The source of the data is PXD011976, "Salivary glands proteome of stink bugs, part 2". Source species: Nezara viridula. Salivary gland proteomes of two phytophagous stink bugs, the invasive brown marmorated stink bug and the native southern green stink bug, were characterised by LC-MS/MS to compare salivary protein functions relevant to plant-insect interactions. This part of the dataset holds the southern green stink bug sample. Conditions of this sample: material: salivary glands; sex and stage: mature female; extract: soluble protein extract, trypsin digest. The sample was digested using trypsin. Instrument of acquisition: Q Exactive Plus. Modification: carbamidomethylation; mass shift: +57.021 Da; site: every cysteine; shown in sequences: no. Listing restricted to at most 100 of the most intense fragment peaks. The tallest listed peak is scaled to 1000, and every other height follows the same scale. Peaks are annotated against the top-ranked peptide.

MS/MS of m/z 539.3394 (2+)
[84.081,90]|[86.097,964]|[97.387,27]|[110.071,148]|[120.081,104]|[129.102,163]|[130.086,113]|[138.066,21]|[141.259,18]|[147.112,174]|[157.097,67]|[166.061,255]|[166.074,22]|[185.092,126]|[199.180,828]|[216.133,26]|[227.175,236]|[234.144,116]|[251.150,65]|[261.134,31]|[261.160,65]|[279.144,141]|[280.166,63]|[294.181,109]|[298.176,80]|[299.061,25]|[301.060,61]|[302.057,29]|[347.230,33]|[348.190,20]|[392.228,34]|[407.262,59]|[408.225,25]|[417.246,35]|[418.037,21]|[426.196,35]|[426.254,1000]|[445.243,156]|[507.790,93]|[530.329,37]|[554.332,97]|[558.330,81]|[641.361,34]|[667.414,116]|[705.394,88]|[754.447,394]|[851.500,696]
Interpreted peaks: 147.112 -> y1; 294.181 -> y2; 407.262 -> y3; 554.332 -> y4; 667.414 -> y5; 754.447 -> y6; 851.500 -> y7; 426.254 -> y7(2+); 227.175 -> b2; 129.102 -> y1-H2O; 130.086 -> y1-NH3; 417.246 -> y7-H2O(2+); 199.180 -> a2; 530.329 -> precursor-H2O(2+); 157.097 -> PS-CO internal; 185.092 -> PS internal; 261.160 -> LF internal; 280.166 -> LPS-H2O internal; 298.176 -> LPS internal; 348.190 -> SLF internal; 408.225 -> FLF internal; 445.243 -> PSLF internal; 558.330 -> PSLFL internal; 705.394 -> PSLFLF internal; 84.081 -> imm(K-NH3); 86.097 -> imm(L/I); 120.081 -> imm(F)
Rank 1: LLPSLFLFK (99%)
Mass error: +0.8 ppm
Share of listed intensity explained: 83%
Organism: Nezara viridula